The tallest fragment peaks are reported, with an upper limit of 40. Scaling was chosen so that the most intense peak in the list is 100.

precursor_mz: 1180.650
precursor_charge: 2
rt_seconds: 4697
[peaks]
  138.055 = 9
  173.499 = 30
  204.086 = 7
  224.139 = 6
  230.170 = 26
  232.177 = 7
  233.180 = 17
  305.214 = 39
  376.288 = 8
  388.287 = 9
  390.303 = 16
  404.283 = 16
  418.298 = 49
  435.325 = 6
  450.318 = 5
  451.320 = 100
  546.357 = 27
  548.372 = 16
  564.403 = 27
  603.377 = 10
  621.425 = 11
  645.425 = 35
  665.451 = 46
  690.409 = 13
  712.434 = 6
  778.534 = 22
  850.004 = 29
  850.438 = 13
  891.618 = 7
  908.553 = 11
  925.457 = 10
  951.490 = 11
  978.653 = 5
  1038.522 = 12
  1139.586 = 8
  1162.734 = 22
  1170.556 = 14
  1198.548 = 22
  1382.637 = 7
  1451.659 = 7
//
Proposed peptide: (+304.21)-LQGSC(+57.02)TSC(+57.02)PSSIITLK(+304.21) (strong, 90%)
Mods: a TMTpro tag on the N-terminus, carbamidomethylation on C5, carbamidomethylation on C8 and a TMTpro tag on K16; Molecular formula: C88[13C]14H176N22[15N]4O32S2; Explained intensity: 63%; Cleavages seen: 14 of 15; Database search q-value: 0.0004; Residues the ladder does not order: P9-S10
Peaks accounted for: tag ion (305.214) | a1 (390.303) | b1 (418.298) | y1 (451.320) | b2 (546.357) | y2 (564.403) | b3 (603.377) | y3 (665.451) | b4 (690.409) | y4 (778.534) | b5 (850.438) | y5 (891.618) | b6 (951.490) | y6 (978.653) | b7 (1038.522) | y8 (1162.734) | a8 (1170.556) | b8 (1198.548) | b10 (1382.637) | b11-H2O (1451.659)

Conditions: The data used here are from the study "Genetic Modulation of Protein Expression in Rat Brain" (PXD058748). Species of origin: Rattus norvegicus. Conditions of this sample: material: whole brain. Digestion was done with trypsin. Spectra from Orbitrap Fusion, fragmentation method HCD.